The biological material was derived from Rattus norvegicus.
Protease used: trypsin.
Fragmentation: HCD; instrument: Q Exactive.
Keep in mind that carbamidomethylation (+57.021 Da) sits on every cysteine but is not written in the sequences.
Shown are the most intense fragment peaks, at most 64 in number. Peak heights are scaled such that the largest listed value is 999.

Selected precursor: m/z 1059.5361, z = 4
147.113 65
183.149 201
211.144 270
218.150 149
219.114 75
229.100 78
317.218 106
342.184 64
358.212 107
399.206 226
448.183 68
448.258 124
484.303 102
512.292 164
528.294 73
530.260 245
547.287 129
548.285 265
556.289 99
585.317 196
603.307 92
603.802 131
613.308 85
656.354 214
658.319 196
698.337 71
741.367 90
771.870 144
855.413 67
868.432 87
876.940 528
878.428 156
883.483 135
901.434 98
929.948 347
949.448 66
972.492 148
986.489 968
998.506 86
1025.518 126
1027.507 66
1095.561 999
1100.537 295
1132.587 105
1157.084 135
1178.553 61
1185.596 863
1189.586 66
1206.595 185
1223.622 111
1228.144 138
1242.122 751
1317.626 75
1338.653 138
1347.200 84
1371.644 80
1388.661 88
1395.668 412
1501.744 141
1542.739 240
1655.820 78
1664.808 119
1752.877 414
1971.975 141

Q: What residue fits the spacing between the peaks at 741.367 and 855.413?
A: Peak-to-peak difference 114.046; matches asparagine (N), residue mass 114.043.

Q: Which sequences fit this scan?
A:
1. AFVTHGGANGLYEAIYHGIPMIGIPLFGDQPDNIAHMVAK | 99%

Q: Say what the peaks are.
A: y1 at 147.113; y2 at 218.150; y3 at 317.218; y4 at 448.258; y5 at 585.317; y6 at 656.354; y8 at 883.483; y9 at 998.506; y10 at 1095.561; y10++ at 548.285; y11 at 1223.622; y12 at 1338.653; y13 at 1395.668; y13++ at 698.337; y14 at 1542.739; y14++ at 771.870; y15 at 1655.820; y16 at 1752.877; y16++ at 876.940; y21++ at 1132.587; b2 at 219.114; b5 at 556.289; b6 at 613.308; b8 at 741.367; b9 at 855.413; b11 at 1025.518; b13 at 1317.626; b14 at 1388.661; b15 at 1501.744; b16 at 1664.808; b17++ at 901.434; b18++ at 929.948; b19 at 1971.975; b19++ at 986.489; b21++ at 1100.537; b22++ at 1157.084; b23++ at 1185.596; b24++ at 1242.122; b26++ at 1347.200; y11-NH3 at 1206.595; y11-H2O++ at 603.307; y11-NH3++ at 603.802; y16-NH3++ at 868.432; b14-NH3 at 1371.644; a5 at 528.294; int(IP-CO) at 183.149; int(IP) at 211.144; int(PM) at 229.100; int(IPM) at 342.184; int(PLF) at 358.212; int(GIPM) at 399.206; int(FGDQ) at 448.183; int(PMIGI) at 512.292; int(PLFGD) at 530.260; int(PLFGDQ) at 658.319

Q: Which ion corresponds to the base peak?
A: The peak at m/z 1095.561 is y10: the last 10 residues (PDNIAHMVAK), charge 1+.

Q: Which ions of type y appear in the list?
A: y1, y2, y3, y4, y5, y6, y8, y9, y10, y11, y12, y13, y14, y15, y16 and y21.

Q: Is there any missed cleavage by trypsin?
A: No missed cleavages.